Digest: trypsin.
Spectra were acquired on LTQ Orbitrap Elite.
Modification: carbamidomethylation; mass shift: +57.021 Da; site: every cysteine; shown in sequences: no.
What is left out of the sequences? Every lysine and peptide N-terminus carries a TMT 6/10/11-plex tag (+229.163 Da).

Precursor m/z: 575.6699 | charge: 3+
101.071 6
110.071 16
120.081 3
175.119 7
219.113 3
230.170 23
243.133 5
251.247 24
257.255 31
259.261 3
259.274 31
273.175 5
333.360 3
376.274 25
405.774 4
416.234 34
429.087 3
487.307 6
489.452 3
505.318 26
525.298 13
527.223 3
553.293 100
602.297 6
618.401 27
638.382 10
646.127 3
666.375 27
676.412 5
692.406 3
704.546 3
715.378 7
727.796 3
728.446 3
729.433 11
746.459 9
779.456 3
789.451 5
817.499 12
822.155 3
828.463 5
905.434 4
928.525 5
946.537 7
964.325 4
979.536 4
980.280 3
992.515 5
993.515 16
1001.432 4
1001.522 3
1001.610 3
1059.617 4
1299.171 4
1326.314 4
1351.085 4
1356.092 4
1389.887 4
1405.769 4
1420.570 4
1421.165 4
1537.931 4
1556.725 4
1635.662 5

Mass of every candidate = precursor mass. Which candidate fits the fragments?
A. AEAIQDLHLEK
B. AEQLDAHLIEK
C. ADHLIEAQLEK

Pick C, ADHLIEAQLEK. Matched b and y ions by option: 3 for A, 3 for B and 12 for C.

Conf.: 99%
Annotation: 553.293 is b(3), 416.234 is b(2), 666.375 is b(4), 618.401 is y(3), 505.318 is y(2), 376.274 is y(1), 230.170 is whole tag, 110.071 is imm H, 525.298 is a(3), 817.499 is y(5), 729.433 is y(4)-NH3, 638.382 is a(4), 746.459 is y(4), 946.537 is y(6), 487.307 is y(2)-H2O, 101.071 is imm Q, 928.525 is y(6)-H2O, 243.133 is internal IE, 979.536 is b(7), 1059.617 is y(7), 728.446 is y(4)-H2O, 779.456 is b(5)